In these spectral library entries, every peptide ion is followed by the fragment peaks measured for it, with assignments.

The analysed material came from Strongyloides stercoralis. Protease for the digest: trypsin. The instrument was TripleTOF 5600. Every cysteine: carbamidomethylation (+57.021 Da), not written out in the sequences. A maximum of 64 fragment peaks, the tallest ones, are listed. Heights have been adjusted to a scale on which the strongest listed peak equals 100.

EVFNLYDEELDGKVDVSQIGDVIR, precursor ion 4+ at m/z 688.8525
120.081 [7] (imm(F))
129.104 [3]
136.076 [3] (imm(Y))
175.120 [5] (y1)
201.125 [11] (a2)
229.120 [7] (b2)
245.094 [3]
262.118 [11] (internal FN)
271.176 [3] (y2-NH3)
358.184 [3] (b3-H2O)
374.122 [4] (internal DEE)
376.190 [5] (b3)
387.269 [11] (y3)
387.287 [5]
400.218 [4] (internal DGKV)
472.220 [4] (b4-H2O)
490.229 [5] (b4)
493.246 [4]
502.289 [7] (y4)
502.308 [8]
515.247 [4]
558.311 [3]
559.328 [100] (y5)
559.364 [5]
575.326 [3] (a5)
581.283 [4]
585.303 [18] (b5-H2O)
603.317 [5] (b5)
603.334 [4]
614.304 [4]
614.334 [3]
672.362 [5]
672.407 [45] (y6)
673.433 [5]
683.354 [4]
727.415 [3]
748.351 [6]
782.459 [4] (y7-H2O)
783.435 [5] (y7-NH3)
800.469 [4] (y7)
801.452 [3]
829.398 [5]
870.490 [3] (y8-NH3)
882.396 [4]
887.492 [10] (y8)
933.508 [7]
935.487 [6]
985.498 [4] (y18-NH3^2)
1001.443 [6]
1010.448 [4] (b8)
1075.551 [4] (y19^2)
1101.621 [5]
1102.598 [5]
1139.461 [5]
1139.493 [3] (b9)
1140.534 [6]
1200.652 [5] (y11)
1375.736 [3]
1478.661 [5]
1483.788 [5] (y14-NH3)
1500.799 [5] (y14)
1500.855 [3]
1613.912 [7] (y15)
1742.951 [5] (y16)
Assignment confidence: high

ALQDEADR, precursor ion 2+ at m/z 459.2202
101.070 [7] (imm(Q))
147.064 [10]
157.132 [34] (a2)
175.117 [9] (y1)
185.132 [14]
207.034 [18]
209.011 [4]
221.084 [23]
225.124 [4]
227.064 [4] (internal DE-H2O)
232.007 [4]
240.094 [6]
242.150 [6] (internal LQ)
244.099 [7]
245.075 [6] (internal DE)
250.018 [11]
273.117 [4] (y2-NH3)
281.053 [17]
290.154 [9]
295.100 [13]
295.116 [5]
299.064 [7]
313.184 [9] (b3)
328.125 [3]
344.165 [3]
356.107 [11]
361.180 [15] (y3)
361.195 [4]
369.124 [21]
432.222 [5]
441.271 [4]
450.712 [2] (parent-NH3^2)
472.221 [4] (y4-H2O)
473.210 [4]
490.227 [32] (y4)
532.283 [5]
547.240 [8]
588.239 [3]
589.326 [2]
597.228 [4]
605.231 [11]
605.253 [70] (y5)
605.274 [17]
605.317 [3]
643.315 [4]
658.291 [2]
661.316 [10]
676.313 [9]
689.311 [2]
715.301 [37] (y6-H2O)
716.272 [19] (y6-NH3)
718.368 [7]
733.292 [33]
733.314 [100] (y6)
733.317 [20]
733.351 [19]
734.334 [9]
772.360 [3]
789.430 [2]
829.390 [4]
846.397 [15] (y7)
881.388 [5]
899.436 [9]
917.451 [34]
Assignment confidence: high

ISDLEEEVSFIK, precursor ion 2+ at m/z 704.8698
173.132 [11] (a2)
199.148 [10]
201.125 [29] (b2)
215.143 [9]
243.131 [12]
259.095 [17]
260.199 [18] (y2)
298.150 [10]
316.145 [32] (b3)
372.191 [9]
401.242 [16]
407.258 [13] (y3)
407.280 [10]
417.220 [12] (y7-H2O^2)
427.197 [10]
445.201 [19]
459.252 [10]
494.283 [13]
494.303 [12] (y4)
495.298 [10]
558.281 [14] (b5)
574.242 [11]
593.366 [19] (y5)
647.348 [12]
660.322 [18]
661.268 [10]
669.301 [10] (b6-H2O)
683.336 [12]
693.346 [13]
722.388 [14]
722.427 [12] (y6)
845.385 [13]
845.406 [9]
851.457 [69] (y7)
872.383 [16]
872.418 [30]
872.455 [19]
901.919 [10]
907.428 [10]
915.446 [12] (b8)
958.487 [19]
962.480 [16] (y8-H2O)
980.447 [9]
980.495 [86] (y8)
980.549 [14]
981.475 [12]
1039.539 [10]
1045.557 [9]
1054.512 [9]
1082.534 [20]
1082.566 [27]
1093.548 [13]
1093.587 [11] (y9)
1094.594 [18]
1149.577 [11]
1208.588 [30] (y10)
1208.624 [29]
1208.659 [26]
1295.615 [19]
1295.637 [25] (y11)
1295.661 [16]
1390.711 [24]
1408.640 [21]
1408.730 [100] (parent)
Assignment confidence: high